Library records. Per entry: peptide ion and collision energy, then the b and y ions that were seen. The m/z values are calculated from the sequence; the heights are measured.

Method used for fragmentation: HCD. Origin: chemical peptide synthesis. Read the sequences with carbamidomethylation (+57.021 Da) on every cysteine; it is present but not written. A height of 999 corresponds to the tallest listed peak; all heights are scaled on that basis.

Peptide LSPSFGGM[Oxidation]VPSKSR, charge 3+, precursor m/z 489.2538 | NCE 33
175.12 | 65 y1,
201.12 | 193 b2,
262.15 | 51 y2,
287.67 | 181 y5++,
337.20 | 17 y6++,
385.21 | 4 b4,
390.25 | 25 y3,
410.72 | 25 y7++,
439.23 | 98 y8++,
467.74 | 453 y9++,
477.28 | 94 y4,
532.28 | 23 b5,
541.28 | 564 y10++,
574.33 | 999 y5,
584.79 | 686 y11++,
633.32 | 294 y12++,
673.40 | 131 y6,
676.84 | 41 y13++,
820.43 | 26 y7,
877.46 | 47 y8,
934.48 | 136 y9,
1081.55 | 31 y10,
1168.58 | 28 y11

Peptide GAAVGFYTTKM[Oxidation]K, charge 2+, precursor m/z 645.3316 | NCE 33
129.07 | 198 b2,
147.11 | 42 y1,
200.10 | 999 b3,
294.15 | 117 y2,
299.17 | 116 b4,
356.19 | 49 b5,
394.20 | 28 y6++,
422.24 | 90 y3,
467.74 | 59 y7++,
496.25 | 236 y8++,
503.26 | 33 b6,
523.29 | 102 y4,
545.78 | 221 y9++,
581.30 | 134 y10++,
616.82 | 22 y11++,
624.34 | 219 y5,
666.32 | 15 b7,
787.40 | 289 y6,
934.47 | 180 y7,
991.49 | 801 y8,
996.51 | 7 b10,
1090.56 | 101 y9,
1143.55 | 14 b11,
1161.60 | 34 y10

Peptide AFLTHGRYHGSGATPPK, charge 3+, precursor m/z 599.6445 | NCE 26
147.11 | 116 y1,
219.11 | 520 b2,
244.17 | 349 y2,
332.20 | 111 b3,
341.22 | 824 y3,
542.28 | 126 b9++,
614.30 | 535 b11++,
614.32 | 535 y12++,
678.33 | 129 b13++,
682.84 | 461 y13++,
714.38 | 131 y8,
728.86 | 999 b14++,
733.37 | 877 y14++,
789.91 | 774 y15++

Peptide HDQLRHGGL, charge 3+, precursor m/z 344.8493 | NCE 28
132.10 | 605 y1,
189.12 | 200 y2,
253.09 | 363 b2,
325.67 | 253 b5++,
381.15 | 139 b3,
394.20 | 446 b6++,
422.71 | 362 b7++,
448.24 | 149 y8++,
451.22 | 999 b8++,
539.30 | 113 y5,
650.34 | 222 b5

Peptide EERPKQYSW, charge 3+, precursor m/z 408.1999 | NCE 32
205.10 | 999 y1,
259.09 | 30 b2,
292.13 | 285 y2,
384.70 | 125 b6++,
415.19 | 301 b3,
466.24 | 131 b7++,
509.75 | 48 b8++,
640.34 | 295 b5,
768.40 | 155 b6,
931.46 | 45 b7

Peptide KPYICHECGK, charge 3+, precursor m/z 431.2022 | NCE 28
147.11 | 54 y1,
204.13 | 30 y2,
364.16 | 62 y3,
400.20 | 37 b6++,
493.21 | 96 y4,
533.73 | 181 y8++,
573.25 | 78 b9++,
582.25 | 999 y9++,
630.27 | 72 y5,
790.30 | 148 y6,
903.38 | 128 y7

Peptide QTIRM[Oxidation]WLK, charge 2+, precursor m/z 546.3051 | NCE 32
147.11 | 999 y1,
230.11 | 101 b2,
260.20 | 289 y2,
323.67 | 48 b5++,
375.21 | 27 y5++,
416.71 | 127 b6++,
446.28 | 50 y3,
473.25 | 115 b7++,
482.28 | 184 y7++,
499.30 | 68 b4,
593.31 | 32 y4,
646.33 | 109 b5,
749.41 | 151 y5,
832.41 | 320 b6,
862.50 | 107 y6,
945.50 | 360 b7

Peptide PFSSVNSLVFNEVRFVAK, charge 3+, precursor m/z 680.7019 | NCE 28
147.11 | 72 y1,
218.15 | 38 y2,
245.13 | 196 b2,
332.16 | 44 b3,
419.19 | 15 b4,
555.31 | 19 y9++,
604.84 | 20 y10++,
620.39 | 19 y5,
661.39 | 14 y11++,
704.90 | 48 y12++,
761.92 | 136 y13++,
811.46 | 79 y14++,
832.42 | 35 b8,
848.50 | 18 y7,
854.97 | 208 y15++,
862.44 | 25 b15++,
898.49 | 999 y16++,
911.98 | 30 b16++,
931.49 | 25 b9,
947.50 | 43 b17++,
962.54 | 41 y8,
972.02 | 406 y17++,
1109.61 | 89 y9,
1208.68 | 51 y10

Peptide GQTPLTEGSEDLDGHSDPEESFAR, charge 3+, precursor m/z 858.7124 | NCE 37
175.12 | 173 y1,
186.09 | 381 b2,
246.16 | 31 y2,
287.14 | 102 b3,
393.22 | 26 y3,
418.20 | 12 y7++,
480.26 | 145 y4,
587.76 | 40 y10++,
598.32 | 21 b6,
609.30 | 98 y5,
673.78 | 29 y12++,
730.33 | 33 y13++,
738.34 | 19 y6,
787.84 | 35 y14++,
835.39 | 999 y7,
852.36 | 8 y15++,
895.88 | 14 y16++,
924.39 | 61 y17++,
950.42 | 92 y8,
988.91 | 19 y18++,
1037.45 | 186 y9,
1039.43 | 94 y19++,
1095.97 | 12 y20++,
1144.50 | 10 y21++,
1174.51 | 41 y10,
1231.53 | 116 y11,
1346.56 | 60 y12,
1574.67 | 18 y14,
1847.77 | 7 y17